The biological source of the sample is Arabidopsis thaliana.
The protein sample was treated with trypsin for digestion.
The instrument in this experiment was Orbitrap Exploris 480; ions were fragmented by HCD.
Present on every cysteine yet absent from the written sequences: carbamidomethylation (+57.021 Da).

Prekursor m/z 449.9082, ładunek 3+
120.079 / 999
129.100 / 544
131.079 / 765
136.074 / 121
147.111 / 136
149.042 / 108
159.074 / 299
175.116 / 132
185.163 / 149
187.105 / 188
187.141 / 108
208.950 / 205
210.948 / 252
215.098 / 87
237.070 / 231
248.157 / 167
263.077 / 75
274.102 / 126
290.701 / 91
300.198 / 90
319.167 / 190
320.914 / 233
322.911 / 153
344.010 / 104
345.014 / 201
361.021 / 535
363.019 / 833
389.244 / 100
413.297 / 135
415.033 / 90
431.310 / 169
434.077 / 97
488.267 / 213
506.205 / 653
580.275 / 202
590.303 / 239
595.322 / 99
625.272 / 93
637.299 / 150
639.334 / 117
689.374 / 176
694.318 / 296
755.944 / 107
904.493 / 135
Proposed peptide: SADVASKVESQVK 0.99
Chemical formula: C56H98N16O22; Precursor mass error: -1.0 ppm; Cleavages seen: 7 of 12; Order taken from the database: S1-A2, S6-K7, E9-V12
Fragment ions:
129.100: y1-H2O
131.079: a2
147.111: y1
159.074: b2
274.102: b3
488.267: y9++
590.303: y5
595.322: y11++
689.374: y6
904.493: y8